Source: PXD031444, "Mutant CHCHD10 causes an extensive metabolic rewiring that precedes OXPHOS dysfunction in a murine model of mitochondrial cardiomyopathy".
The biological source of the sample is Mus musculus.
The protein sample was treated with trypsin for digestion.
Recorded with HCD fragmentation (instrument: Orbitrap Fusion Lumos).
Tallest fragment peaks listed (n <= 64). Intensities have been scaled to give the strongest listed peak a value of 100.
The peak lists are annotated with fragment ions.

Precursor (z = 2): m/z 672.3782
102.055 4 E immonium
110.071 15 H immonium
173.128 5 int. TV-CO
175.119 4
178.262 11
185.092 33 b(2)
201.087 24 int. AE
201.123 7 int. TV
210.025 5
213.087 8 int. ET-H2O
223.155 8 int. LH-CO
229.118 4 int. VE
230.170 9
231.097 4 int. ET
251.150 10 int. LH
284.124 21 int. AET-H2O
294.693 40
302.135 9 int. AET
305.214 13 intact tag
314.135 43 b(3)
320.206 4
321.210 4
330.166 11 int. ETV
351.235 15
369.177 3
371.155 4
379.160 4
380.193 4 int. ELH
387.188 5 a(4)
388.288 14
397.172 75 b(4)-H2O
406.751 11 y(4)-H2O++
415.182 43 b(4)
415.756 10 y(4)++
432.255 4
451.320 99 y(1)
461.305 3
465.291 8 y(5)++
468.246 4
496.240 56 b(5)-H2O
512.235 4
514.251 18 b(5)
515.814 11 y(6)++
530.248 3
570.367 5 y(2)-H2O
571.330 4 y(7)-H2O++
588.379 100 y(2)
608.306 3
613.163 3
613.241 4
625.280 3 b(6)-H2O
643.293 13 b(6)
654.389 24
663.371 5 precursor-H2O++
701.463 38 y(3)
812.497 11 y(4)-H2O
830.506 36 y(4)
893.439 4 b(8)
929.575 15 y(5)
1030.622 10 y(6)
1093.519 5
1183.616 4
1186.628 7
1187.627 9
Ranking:
* [+42.0106]-AAETVELHK[+304.2071]: very high
Molecular formula: C53[13C]7H99N13[15N]2O19
Calculated monoisotopic mass: 1342.7417 Da
Precursor error: +0.1 ppm
Share of listed intensity explained: 81%
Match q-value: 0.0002
Protein match: SAP domain-containing ribonucleoprotein (Sarnp, Q9D1J3)
Neutral mass: 1342.742 Da
Residues the ladder does not order: A1-A2